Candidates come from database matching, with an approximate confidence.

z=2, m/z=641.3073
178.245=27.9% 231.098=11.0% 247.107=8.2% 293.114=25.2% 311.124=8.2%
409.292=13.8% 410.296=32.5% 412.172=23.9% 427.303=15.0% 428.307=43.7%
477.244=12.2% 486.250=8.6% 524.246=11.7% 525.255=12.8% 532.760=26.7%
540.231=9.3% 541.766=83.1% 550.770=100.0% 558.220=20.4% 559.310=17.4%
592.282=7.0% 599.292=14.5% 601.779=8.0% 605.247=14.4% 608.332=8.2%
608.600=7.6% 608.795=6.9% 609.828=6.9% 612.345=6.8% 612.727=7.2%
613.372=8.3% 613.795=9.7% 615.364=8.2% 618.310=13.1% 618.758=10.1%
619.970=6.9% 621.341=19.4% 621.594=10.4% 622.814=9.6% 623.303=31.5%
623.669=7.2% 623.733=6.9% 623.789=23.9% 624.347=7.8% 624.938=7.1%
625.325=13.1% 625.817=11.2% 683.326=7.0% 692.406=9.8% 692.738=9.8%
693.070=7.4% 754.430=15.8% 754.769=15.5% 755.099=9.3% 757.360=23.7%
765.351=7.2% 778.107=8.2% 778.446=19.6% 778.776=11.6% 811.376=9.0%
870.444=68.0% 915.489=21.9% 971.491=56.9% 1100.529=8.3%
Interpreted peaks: 311.124: y2 +EY; 412.172: y3 +T; 525.255: y4 +L; 683.326: y6 +GT; 811.376: y7 +Q; 599.292: b5; 757.360: b7 +GT; 870.444: b8 +L; 971.491: b9 +T; 486.250: b9++; 1100.529: b10 +E; 550.770: b10++; 293.114: y2-H2O; 532.760: y9-NH3++; 477.244: b9-H2O++; 541.766: b10-H2O++; 231.098: internal-TE
Best hit: AENRQGTLTEY
Certainty: 0.99
Other possibilities: none in contention
Mods: none | Precursor error: +0.3 ppm | Explained intensity: 45% | Cleavages seen: 6 of 10 | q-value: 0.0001 | From protein: Neutrophil cytosol factor 1 (NCF1, P14598) | Protein positions: 87-97 | Species: Homo sapiens | Measured neutral mass: 1280.600 Da

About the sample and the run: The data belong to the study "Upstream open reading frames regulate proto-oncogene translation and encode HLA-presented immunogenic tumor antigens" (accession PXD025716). The sample was sourced from Homo sapiens. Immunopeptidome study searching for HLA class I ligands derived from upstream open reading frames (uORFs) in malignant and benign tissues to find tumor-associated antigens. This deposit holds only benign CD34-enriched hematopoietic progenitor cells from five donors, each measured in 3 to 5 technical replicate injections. Sample details: material: CD34-enriched hematopoietic progenitor cells from mobilized blood; clinical group: benign (no hematological malignancy); extract: HLA class I peptides (W6/32 immunoaffinity); method: nano-LC-MS/MS, Orbitrap Fusion Lumos, CID, positive. Protease digestion: not performed. Fragmentation used: CID.